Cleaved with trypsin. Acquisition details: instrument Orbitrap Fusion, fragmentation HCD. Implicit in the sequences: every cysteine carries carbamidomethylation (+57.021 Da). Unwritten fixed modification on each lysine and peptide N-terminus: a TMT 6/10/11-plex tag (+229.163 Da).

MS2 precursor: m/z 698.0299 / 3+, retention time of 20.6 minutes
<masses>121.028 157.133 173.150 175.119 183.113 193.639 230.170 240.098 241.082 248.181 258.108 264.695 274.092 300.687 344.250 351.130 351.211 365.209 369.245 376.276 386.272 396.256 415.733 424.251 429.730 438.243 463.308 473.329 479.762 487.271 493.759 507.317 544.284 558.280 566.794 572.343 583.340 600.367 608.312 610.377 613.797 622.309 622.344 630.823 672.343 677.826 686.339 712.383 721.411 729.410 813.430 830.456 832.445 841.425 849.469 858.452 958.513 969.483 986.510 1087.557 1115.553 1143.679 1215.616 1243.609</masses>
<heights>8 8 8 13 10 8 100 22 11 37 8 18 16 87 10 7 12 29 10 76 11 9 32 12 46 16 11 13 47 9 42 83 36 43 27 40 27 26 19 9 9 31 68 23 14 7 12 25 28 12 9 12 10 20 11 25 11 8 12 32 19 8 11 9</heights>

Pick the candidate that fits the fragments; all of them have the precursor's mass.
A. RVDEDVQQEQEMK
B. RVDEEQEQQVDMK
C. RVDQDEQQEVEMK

Result: B, RVDEEQEQQVDMK.

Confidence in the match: 99%
Peak identities:
y1: 376.276
y2: 507.317
y3: 622.344
y4: 721.411
y5: 849.469
b1: 386.272
b1++: 193.639
b3: 600.367
b3++: 300.687
b4: 729.410
b4++: 365.209
b5: 858.452
b5++: 429.730
b6: 986.510
b6++: 493.759
b7: 1115.553
b7++: 558.280
b8: 1243.609
b8++: 622.309
b9++: 686.339
y5-NH3: 832.445
b3-NH3: 583.340
b4-NH3: 712.383
b5-NH3: 841.425
b6-NH3: 969.483
b8-NH3++: 613.797
b9-NH3++: 677.826
a5: 830.456
a6: 958.513
a7: 1087.557
a8: 1215.616
internal EQ-H2O: 240.098
internal EQ: 258.108
tag ion: 230.170